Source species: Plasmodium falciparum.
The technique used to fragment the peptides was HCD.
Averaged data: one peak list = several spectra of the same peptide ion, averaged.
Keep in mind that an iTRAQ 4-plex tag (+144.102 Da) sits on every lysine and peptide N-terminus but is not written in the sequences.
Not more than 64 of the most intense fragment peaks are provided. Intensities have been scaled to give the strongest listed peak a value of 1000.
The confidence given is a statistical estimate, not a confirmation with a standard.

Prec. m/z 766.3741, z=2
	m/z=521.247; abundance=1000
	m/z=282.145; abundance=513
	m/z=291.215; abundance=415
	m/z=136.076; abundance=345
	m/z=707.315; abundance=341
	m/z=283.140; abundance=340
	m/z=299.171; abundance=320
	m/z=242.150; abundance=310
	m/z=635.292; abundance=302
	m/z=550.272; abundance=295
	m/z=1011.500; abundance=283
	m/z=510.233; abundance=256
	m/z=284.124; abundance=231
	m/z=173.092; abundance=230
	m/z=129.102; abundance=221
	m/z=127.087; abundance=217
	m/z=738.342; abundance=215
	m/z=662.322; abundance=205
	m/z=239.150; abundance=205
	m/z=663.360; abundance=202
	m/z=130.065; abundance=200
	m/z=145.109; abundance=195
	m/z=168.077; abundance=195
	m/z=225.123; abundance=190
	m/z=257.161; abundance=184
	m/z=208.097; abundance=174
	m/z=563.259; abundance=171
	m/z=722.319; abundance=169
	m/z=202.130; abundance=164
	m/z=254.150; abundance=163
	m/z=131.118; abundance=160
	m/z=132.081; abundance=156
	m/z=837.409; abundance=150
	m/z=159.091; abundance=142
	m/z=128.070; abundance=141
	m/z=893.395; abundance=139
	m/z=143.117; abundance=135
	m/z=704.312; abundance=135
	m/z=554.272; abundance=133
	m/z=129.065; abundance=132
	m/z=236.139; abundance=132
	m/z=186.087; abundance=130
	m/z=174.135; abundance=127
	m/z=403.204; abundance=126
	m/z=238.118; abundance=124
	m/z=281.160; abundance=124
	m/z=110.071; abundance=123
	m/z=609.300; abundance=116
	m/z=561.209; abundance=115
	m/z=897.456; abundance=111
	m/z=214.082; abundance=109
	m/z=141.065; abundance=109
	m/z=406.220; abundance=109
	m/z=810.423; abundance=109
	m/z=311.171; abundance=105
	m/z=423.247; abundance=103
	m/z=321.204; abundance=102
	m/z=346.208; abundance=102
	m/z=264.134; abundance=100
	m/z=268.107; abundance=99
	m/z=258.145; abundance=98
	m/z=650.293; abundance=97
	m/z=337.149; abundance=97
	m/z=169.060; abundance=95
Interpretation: GFGDNSFLFNNR (0.99)
Modifications: only the fixed ones | Chemical formula: C66[13C]3H98N19[15N]O20 | Theoretical neutral mass: 1530.7337 Da | Intensity explained: 28% | Cleavages seen: 8 of 11 | Order not fixed by the main ion series: F2-G3, N10-R12
Fragment ions:
| m/z | ion |
|---|---|
| 403.204 | y3 +NNR |
| 550.272 | y4 +F |
| 663.360 | y5 +L |
| 810.423 | y6 +F |
| 897.456 | y7 +S |
| 1011.500 | y8 +N |
| 202.130 | b1 +G |
| 406.220 | b3 +FG |
| 521.247 | b4 +D |
| 635.292 | b5 +N |
| 722.319 | b6 +S |
| 704.312 | b6-H2O |
| 174.135 | a1 |
| 321.204 | a2 |
| 145.109 | tag ion |